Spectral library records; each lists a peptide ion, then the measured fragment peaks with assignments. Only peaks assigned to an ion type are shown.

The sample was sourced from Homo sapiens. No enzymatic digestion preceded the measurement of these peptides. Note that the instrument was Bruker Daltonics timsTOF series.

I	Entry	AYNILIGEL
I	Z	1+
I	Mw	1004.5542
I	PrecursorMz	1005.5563
235.103   3 b2
278.111   6 internal YN
318.158   4 y3
321.149   5 a3
341.215   12 internal NIL
349.147   71 b3
391.191   8 internal YNI
431.246   6 y4
434.234   39 a4
454.290   4 internal NILI
462.231   100 b4
504.273   10 internal YNIL
544.324   8 y5
547.318   34 a5
558.288   29 b5-NH3
575.314   77 b5
657.408   3 y6
660.407   13 a6
670.384   3 b6-H2O
671.365   10 b6-NH3
688.397   25 b6
728.396   11 b7-NH3
745.412   16 b7
753.445   2 y7-H2O
771.454   2 y7
856.452   3 b8-H2O
874.457   8 b8
987.545   5 precursor-H2O
Reliability: near certain